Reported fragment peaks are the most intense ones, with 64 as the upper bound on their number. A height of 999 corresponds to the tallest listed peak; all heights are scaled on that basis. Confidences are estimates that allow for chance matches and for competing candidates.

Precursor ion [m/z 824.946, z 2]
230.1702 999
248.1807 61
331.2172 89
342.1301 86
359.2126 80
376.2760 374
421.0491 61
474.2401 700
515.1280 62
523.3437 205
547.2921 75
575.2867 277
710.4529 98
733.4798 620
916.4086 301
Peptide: [TMT6plex]-EDTPEDPLFK[TMT6plex] (confidence 0.99)
Modified residues: a TMT 6/10/11-plex tag on the N-terminus and a TMT 6/10/11-plex tag on K10
Molecular formula: C69[13C]8H119N13[15N]2O24
Calculated mass: 1647.8761 Da
Share of listed intensity explained: 93%
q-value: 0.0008
Source protein: Dehydrogenase/reductase SDR family member 1 (Dhrs1, Q99L04)
Species: Mus musculus
Observed mass: 1647.877 Da
Peak identities:
tag ion 230.1702
a1 331.2172
internal PED 342.1301
b1 359.2126
y1 376.2760
b2 474.2401
y2 523.3437
a3 547.2921
b3 575.2867
y4 733.4798
b6 916.4086

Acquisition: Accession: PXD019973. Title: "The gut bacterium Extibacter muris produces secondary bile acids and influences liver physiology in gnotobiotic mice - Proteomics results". Source organism: Mus musculus. Proteins were subjected to digestion with trypsin. Which instrument? Q Exactive HF.